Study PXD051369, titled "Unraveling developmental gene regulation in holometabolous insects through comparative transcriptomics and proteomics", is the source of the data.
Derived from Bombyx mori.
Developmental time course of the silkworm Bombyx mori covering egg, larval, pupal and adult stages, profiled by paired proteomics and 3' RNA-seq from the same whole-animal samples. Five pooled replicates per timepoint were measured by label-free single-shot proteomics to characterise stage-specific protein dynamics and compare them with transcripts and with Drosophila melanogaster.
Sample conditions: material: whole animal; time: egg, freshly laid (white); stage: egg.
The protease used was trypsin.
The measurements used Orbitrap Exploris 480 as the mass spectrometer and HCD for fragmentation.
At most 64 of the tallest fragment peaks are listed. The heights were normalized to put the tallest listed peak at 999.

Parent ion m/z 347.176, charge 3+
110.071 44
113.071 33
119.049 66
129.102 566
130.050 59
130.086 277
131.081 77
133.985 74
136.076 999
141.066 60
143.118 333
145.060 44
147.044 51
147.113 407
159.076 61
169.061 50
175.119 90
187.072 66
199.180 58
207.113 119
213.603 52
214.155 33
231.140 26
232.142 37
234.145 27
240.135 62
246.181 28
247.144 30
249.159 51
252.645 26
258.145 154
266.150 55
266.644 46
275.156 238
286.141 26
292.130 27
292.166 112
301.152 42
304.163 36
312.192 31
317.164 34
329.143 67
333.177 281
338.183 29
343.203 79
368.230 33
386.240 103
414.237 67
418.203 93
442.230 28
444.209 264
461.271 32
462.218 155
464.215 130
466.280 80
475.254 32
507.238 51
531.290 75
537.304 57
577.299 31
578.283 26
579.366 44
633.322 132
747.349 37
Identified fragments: no ion series assigned
ID: unknown
Measured neutral mass: 1038.506 Da